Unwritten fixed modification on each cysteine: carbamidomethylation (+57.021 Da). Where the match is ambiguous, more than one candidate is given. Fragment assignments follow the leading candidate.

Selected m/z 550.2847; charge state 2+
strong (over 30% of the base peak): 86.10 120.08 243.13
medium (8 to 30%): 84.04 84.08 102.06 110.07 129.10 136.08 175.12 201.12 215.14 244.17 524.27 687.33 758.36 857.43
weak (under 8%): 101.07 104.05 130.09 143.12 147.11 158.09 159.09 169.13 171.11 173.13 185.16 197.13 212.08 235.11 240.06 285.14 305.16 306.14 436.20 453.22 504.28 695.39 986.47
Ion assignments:
y1 +R 175.12
y3 +MF 453.22
y4 +A 524.27
y5 +Y 687.33
y6 +A 758.36
y7 +V 857.43
y8 +E 986.47
b2 +LE 243.13
y1-17 158.09
y2-17 305.16
y3-17 436.20
a2 215.14
int(VA-28) 143.12
int(VA) 171.11
int(AY) 235.11
int(AYA) 306.14
immonium E-18 84.04
immonium L/I 86.10
immonium E 102.06
immonium M 104.05
immonium F 120.08
immonium Y 136.08
Match: LEVAYAMFR (99%)
PTMs: none; Molecular formula: C51H78N12O13S; Precursor mass error: +1.5 ppm; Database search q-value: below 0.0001

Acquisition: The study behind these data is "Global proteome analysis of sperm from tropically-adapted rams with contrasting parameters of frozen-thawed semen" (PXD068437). The analysed material came from Ovis aries. The sample: strain: hair sheep. Digestion: trypsin. Instrument | Q Exactive Plus.